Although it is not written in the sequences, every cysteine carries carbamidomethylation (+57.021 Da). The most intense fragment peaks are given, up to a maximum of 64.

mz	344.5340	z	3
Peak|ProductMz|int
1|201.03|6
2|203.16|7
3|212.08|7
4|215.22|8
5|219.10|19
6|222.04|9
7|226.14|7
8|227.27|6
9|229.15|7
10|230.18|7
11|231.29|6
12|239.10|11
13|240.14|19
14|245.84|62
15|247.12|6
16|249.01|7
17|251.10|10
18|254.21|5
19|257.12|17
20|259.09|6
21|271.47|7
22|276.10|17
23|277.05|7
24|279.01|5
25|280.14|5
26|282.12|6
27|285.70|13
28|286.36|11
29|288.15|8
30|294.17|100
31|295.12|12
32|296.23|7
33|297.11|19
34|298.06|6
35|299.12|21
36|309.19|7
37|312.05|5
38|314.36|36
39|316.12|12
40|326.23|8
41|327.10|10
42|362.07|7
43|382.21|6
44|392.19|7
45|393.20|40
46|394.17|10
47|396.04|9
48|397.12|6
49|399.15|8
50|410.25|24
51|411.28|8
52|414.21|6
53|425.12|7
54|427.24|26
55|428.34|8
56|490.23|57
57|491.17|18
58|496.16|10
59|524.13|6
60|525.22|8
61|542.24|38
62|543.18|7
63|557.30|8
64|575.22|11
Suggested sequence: KQGLDPVFK
Confidence: very strong
Modifications: none
Theoretical neutral mass: 1030.5811 Da
Matched intensity: 51%
Bond coverage: 5 of 8
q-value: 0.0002
Species: Bacillus subtilis
Measured neutral mass: 1030.580 Da
Order not fixed by the main ion series: K1-Q2, G3-L4, F8-K9
Assigned peaks: 294.17 -> y2 | 245.84 -> y4++ | 490.23 -> y4 | 393.20 -> y3 | 542.24 -> b5 | 427.24 -> b4 | 297.11 -> b3-NH3 | 240.14 -> b2-NH3 | 491.17 -> y4 isotope | 257.12 -> b2 | 276.10 -> y2-H2O | 239.10 -> b2-H2O | 394.17 -> y3 isotope | 428.34 -> b4 isotope | 543.18 -> b5 isotope | 229.15 -> a2

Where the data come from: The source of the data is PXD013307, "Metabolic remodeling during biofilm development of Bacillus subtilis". The sample was obtained from Bacillus subtilis subsp. subtilis NCIB 3610 = ATCC 6051 = DSM 10. The sample: strain: NCIB 3610; material: pellicle biofilm cells; time: 32 h. Protein digestion was performed with trypsin. Dissociation method: HCD. Fragments were measured at unit resolution, so match them within 0.5 m/z.